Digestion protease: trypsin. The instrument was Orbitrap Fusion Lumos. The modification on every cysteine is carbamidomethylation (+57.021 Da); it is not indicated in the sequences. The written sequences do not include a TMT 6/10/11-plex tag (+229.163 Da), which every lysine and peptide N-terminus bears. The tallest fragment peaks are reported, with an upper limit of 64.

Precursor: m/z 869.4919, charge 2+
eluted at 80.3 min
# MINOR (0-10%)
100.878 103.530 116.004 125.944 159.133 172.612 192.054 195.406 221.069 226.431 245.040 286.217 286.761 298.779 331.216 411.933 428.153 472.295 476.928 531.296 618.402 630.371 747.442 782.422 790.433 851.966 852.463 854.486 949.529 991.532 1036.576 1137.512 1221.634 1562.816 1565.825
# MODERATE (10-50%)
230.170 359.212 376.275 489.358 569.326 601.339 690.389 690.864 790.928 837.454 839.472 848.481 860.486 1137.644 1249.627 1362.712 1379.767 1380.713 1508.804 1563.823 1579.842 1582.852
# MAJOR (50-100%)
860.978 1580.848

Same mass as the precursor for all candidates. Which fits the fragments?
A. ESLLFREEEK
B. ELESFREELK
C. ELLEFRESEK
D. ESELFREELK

Option: B; peptide: ELESFREELK.

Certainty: almost certain
Fragment assignments: 376.275 -> y1 | 489.358 -> y2 | 618.402 -> y3 | 747.442 -> y4 | 1137.644 -> y7 | 569.326 -> y7^2 | 1379.767 -> y9 | 690.389 -> y9^2 | 359.212 -> b1 | 472.295 -> b2 | 601.339 -> b3 | 991.532 -> b6 | 1249.627 -> b8 | 1362.712 -> b9 | 331.216 -> a1 | 1221.634 -> a8 | 860.486 -> precursor-H2O^2 | 860.978 -> precursor-NH3^2 | 230.170 -> intact tag